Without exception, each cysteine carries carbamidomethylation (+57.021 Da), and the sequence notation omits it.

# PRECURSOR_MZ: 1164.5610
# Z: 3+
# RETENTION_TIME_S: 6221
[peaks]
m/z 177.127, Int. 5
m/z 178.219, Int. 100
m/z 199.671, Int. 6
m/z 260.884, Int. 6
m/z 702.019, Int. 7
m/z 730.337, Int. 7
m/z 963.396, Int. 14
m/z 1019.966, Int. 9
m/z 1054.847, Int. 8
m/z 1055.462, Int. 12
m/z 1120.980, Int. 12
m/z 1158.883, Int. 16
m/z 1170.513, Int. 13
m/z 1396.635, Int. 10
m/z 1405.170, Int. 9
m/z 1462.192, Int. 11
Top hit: ELAQQIQK(gg)VVMALGDYMGASCHACIGGTNVR
ID confidence: toss-up
Neutral mass: 3490.661 Da
Annotated peaks:
mz,ion
730.337,y14^2+
963.396,y18^2+
1019.966,y19^2+
1055.462,y20^2+
1120.980,y21^2+
1158.883,precursor-NH3^3+
1170.513,y22^2+
1396.635,y25-NH3^2+
1405.170,y25^2+

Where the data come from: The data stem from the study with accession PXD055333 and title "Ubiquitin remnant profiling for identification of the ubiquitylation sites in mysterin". The origin of the sample is Homo sapiens. Experimental condition: strain: HEK293T; material: cells; genotype: mysterin RING finger and ATPase mutant (H4014N/K2426A/K2775A) overexpression; extract: K-ε-GG ubiquitin remnant peptide enrichment. The proteins underwent trypsin digestion. The instrument in this experiment was Orbitrap Fusion Lumos; ions were fragmented by HCD.